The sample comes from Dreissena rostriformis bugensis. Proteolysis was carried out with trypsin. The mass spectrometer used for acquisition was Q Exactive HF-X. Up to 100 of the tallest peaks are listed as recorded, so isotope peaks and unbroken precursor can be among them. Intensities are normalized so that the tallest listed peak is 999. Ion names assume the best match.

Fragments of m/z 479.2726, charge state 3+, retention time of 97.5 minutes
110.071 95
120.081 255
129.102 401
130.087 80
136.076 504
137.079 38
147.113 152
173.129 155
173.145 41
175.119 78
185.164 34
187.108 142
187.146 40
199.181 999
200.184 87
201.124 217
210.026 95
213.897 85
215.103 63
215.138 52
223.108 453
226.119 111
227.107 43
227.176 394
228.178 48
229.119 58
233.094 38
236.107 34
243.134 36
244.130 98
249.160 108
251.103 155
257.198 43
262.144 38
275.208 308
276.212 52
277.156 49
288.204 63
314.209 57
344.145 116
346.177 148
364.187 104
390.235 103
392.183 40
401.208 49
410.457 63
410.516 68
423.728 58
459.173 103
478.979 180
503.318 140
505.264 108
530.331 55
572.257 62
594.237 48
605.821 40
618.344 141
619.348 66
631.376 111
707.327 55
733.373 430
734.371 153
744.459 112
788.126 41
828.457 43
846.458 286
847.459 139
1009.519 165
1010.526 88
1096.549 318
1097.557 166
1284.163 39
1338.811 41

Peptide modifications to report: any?
No, none to report.

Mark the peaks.
a2: 199.181
imm(Y): 136.076
int. SY-CO: 223.108
y6: 733.373
y1-H2O: 129.102
b2: 227.176
y9: 1096.549
y2: 275.208
y7: 846.458
int. IS: 201.124
y9 isotope: 1097.557
y8: 1009.519
int. IS-CO: 173.129
int. SY: 251.103
y6 isotope: 734.371
y1: 147.113
int. ISY-H2O: 346.177
y3-NH3 2+: 187.108
y5: 618.344
y4: 503.318
y7 isotope: 847.459
int. IDD: 344.145
int. YI-CO: 249.160
y8 2+: 505.264
int. ISY: 364.187
int. DDLD: 459.173
y3: 390.235
int. DK: 244.130
y8 isotope: 1010.526
a2 isotope: 200.184
y1-NH3: 130.087
y5 isotope: 619.348
int. ID: 229.119
y7 2+: 423.728
int. LIS: 314.209
y2 isotope: 276.212
int. YI: 277.156
b2 isotope: 228.178
y2-H2O: 257.198
int. YID: 392.183
int. SY-H2O: 233.094
imm(Y) isotope: 137.079

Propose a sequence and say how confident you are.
{"ILISYIDDLDKK": "99%"}

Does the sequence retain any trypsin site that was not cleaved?
Cleavage was missed after K11, for a total of 1.

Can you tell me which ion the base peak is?
What appears at m/z 199.181 is a2, namely the first 2 residues (IL), charge 1+, minus CO.